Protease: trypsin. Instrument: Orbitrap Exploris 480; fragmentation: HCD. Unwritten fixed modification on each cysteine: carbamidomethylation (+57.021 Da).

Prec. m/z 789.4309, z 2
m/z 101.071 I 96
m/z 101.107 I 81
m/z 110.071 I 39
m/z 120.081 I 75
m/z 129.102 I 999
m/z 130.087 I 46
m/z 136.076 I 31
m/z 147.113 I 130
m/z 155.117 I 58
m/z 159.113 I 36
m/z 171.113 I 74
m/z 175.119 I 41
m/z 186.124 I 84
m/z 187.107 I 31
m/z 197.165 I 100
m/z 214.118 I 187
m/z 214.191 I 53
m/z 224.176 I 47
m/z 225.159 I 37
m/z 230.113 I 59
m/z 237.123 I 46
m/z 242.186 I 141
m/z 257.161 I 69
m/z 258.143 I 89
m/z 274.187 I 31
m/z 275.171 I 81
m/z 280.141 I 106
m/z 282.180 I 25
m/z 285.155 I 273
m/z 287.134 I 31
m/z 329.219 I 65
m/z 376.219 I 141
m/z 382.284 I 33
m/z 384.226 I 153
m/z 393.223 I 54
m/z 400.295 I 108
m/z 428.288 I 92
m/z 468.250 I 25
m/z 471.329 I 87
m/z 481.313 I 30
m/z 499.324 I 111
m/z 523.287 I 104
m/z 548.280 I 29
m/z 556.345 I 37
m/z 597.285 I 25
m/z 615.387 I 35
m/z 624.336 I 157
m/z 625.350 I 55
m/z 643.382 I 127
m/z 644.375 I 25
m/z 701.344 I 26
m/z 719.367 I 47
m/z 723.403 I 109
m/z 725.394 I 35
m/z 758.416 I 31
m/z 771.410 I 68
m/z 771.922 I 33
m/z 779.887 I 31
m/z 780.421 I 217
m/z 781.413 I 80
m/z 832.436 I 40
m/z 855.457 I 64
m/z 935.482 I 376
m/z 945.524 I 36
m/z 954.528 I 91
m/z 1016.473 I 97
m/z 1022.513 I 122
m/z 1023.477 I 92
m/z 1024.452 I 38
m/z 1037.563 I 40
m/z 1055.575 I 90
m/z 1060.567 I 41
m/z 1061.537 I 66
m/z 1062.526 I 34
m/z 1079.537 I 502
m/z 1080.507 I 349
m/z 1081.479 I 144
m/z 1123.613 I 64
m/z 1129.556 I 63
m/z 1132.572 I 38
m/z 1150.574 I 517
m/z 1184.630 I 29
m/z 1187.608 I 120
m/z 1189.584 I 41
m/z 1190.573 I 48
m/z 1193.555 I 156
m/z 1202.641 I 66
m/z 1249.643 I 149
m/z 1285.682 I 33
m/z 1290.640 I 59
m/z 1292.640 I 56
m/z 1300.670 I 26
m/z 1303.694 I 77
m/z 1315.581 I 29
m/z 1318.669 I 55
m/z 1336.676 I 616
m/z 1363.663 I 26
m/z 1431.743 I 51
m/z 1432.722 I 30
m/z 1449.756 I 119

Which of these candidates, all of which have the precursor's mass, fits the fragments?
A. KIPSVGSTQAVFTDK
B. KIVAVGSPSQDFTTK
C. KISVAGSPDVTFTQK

Answer C: KISVAGSPDVTFTQK.

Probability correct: 99%
Ions assigned: 147.113 -> y1, 275.171 -> y2, 376.219 -> y3, 523.287 -> y4, 624.336 -> y5, 723.403 -> y6, 935.482 -> y8, 468.250 -> y8^2+, 1022.513 -> y9, 1079.537 -> y10, 1150.574 -> y11, 1249.643 -> y12, 1336.676 -> y13, 1449.756 -> y14, 242.186 -> b2, 329.219 -> b3, 428.288 -> b4, 499.324 -> b5, 556.345 -> b6, 643.382 -> b7, 855.457 -> b9, 954.528 -> b10, 1055.575 -> b11, 1202.641 -> b12, 1303.694 -> b13, 1431.743 -> b14, 129.102 -> y1-18, 130.087 -> y1-17, 257.161 -> y2-18, 258.143 -> y2-17, 1132.572 -> y11-18, 1318.669 -> y13-18, 1432.722 -> y14-17, 224.176 -> b2-18, 225.159 -> b2-17, 481.313 -> b5-18, 1037.563 -> b11-18, 1184.630 -> b12-18, 1285.682 -> b13-18, 101.107 -> a1, 214.191 -> a2, 400.295 -> a4, 471.329 -> a5, 615.387 -> a7, 780.421 -> parent-18^2+, 159.113 -> int(SV-28), 171.113 -> int(VA), 187.107 -> int(SV), 230.113 -> int(TQ), 101.071 -> Q immonium, 120.081 -> F immonium